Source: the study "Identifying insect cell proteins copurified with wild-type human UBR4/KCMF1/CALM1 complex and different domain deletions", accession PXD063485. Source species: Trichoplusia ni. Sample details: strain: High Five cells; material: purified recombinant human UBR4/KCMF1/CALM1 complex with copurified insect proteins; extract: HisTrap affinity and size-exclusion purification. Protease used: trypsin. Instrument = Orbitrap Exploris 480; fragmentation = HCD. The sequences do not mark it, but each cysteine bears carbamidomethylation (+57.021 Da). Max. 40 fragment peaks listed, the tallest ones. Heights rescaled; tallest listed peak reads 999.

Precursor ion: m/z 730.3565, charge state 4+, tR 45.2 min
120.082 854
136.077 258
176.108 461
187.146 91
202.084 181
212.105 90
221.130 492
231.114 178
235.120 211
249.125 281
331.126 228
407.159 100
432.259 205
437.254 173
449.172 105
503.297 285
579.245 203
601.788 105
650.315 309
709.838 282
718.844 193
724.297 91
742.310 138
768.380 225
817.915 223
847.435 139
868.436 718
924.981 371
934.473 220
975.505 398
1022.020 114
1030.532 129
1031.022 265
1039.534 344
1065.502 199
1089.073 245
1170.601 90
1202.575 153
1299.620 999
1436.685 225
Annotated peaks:
432.259	y4
503.297	y5
847.435	y9
934.473	y10
1065.502	y11
1202.575	y12
601.788	y12²⁺
1299.620	y13
650.315	y13²⁺
1436.685	y14
718.844	y14²⁺
768.380	y15²⁺
817.915	y16²⁺
868.436	y17²⁺
924.981	y18²⁺
975.505	y19²⁺
1039.534	y20²⁺
1089.073	y21²⁺
1170.601	y22²⁺
249.125	b2
579.245	b5
742.310	b6
709.838	y14-H2O²⁺
1030.532	y20-H2O²⁺
1031.022	y20-NH3²⁺
231.114	b2-H2O
724.297	b6-H2O
221.130	a2
202.084	int. SN
235.120	int. HP
331.126	int. SNE
407.159	int. NEY
437.254	int. TVVH
120.082	imm. F
136.077	imm. Y
Assignment: FTSNEYVQTLTVVHPHMSGASEAGLSR
ID confidence: near certain, 99%
Modifications: none | Chemical formula: C126H196N36O42S | Theoretical neutral mass: 2917.4029 Da | Error: -2.0 ppm | Share of listed intensity explained: 92% | Cleavages seen: 17 of 26 | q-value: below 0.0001 | Source protein: Calsyntenin-1 (LOC113495942, A0A7E5VQW4) | Residues: 747-773 | Organism: Trichoplusia ni | Order taken from the database: F1-T2, S3-E5, G19-E22, G24-R27